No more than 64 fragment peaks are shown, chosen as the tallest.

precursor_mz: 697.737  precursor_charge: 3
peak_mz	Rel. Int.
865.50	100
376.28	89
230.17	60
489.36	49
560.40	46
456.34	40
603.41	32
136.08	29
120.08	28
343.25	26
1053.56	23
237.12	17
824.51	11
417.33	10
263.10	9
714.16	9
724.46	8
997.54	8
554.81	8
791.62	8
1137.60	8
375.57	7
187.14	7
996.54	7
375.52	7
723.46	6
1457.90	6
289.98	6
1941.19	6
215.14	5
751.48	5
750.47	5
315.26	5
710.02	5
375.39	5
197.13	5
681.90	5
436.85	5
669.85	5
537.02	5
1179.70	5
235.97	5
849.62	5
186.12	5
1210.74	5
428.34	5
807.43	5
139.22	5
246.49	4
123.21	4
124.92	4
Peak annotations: [(376.28, "y1"), (489.36, "y2"), (560.40, "y3"), (723.46, "y4"), (824.51, "y5"), (343.25, "b1"), (456.34, "b2"), (603.41, "b3"), (750.47, "b4"), (865.50, "b5"), (996.54, "b6"), (1053.56, "b7"), (315.26, "a1"), (428.34, "a2"), (187.14, "int(TL-CO)"), (197.13, "int(TL-H2O)"), (215.14, "int(TL)"), (263.10, "int(FD)"), (120.08, "immonium F"), (136.08, "immonium Y"), (230.17, "whole tag"), (997.54, "b6 isotope")]
Putative peptide: (tmt)-LLFFDMGTLTYAIK(tmt) [0.99]
Mods: a TMT 6/10/11-plex tag on the N-terminus and a TMT 6/10/11-plex tag on K14
Chemical formula: C95[13C]8H161N17[15N]2O24S
Theoretical neutral mass: 2090.1892 Da
Bonds covered: 12 of 13
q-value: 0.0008
Observed mass: 2090.189 Da

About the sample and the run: The proteins had been digested by trypsin. Analysis was carried out on Q Exactive HF. The peak lists were processed by MaxQuant, which moves fragments of known charge to their 1+ m/z.